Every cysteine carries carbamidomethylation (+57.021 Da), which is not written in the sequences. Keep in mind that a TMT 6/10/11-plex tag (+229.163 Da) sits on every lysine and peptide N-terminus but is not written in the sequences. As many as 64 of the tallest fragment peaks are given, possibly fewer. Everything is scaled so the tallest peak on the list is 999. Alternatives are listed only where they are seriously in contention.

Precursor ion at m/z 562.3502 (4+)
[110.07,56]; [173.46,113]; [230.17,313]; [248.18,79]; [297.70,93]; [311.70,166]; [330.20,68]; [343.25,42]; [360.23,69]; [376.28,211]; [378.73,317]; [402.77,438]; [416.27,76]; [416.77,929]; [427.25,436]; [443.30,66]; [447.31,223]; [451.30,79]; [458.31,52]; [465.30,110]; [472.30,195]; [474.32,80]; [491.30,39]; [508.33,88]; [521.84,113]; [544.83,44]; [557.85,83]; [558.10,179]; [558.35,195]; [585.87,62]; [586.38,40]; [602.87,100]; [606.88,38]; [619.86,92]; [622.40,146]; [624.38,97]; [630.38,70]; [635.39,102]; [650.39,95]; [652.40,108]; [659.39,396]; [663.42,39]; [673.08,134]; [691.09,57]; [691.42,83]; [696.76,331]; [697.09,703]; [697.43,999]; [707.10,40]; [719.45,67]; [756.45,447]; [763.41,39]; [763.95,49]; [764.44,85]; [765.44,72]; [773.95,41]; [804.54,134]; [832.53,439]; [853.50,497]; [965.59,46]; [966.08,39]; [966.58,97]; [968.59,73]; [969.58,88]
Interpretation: IKNEVQEVKDK, high, 90%
Mods: only the fixed ones; Molecular formula: C89[13C]16H180N20[15N]4O28; Calculated monoisotopic mass: 2245.3817 Da; Error: -4.5 ppm; Bonds covered: 8 of 10; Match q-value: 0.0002; Taxon: Homo sapiens; Order not shown by the fragments: N3-E4, V8-K9
Assigned peaks: 230.17 -> tag ion; 376.28 -> y1; 558.35 -> p-17^4 M+1; 472.30 -> b4^2; 558.10 -> p-17^4; 521.84 -> b5^2; 652.40 -> y7^2; 635.39 -> y10^3; 602.87 -> y6^2; 624.38 -> b10^3; 650.39 -> b7^2; 557.85 -> p-18^4; 474.32 -> y4^2; 416.27 -> y3-17^2; 765.44 -> y9-17^2; 585.87 -> b6^2; 343.25 -> b1; 773.95 -> y9^2; 491.30 -> y2

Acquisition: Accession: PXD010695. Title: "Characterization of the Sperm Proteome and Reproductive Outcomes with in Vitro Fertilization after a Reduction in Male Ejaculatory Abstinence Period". The sample was taken from Homo sapiens. Sample details: material: sperm from semen; clinical group: normal. The peptides result from digestion with trypsin. The spectra come from Orbitrap Fusion, and fragmentation was by HCD.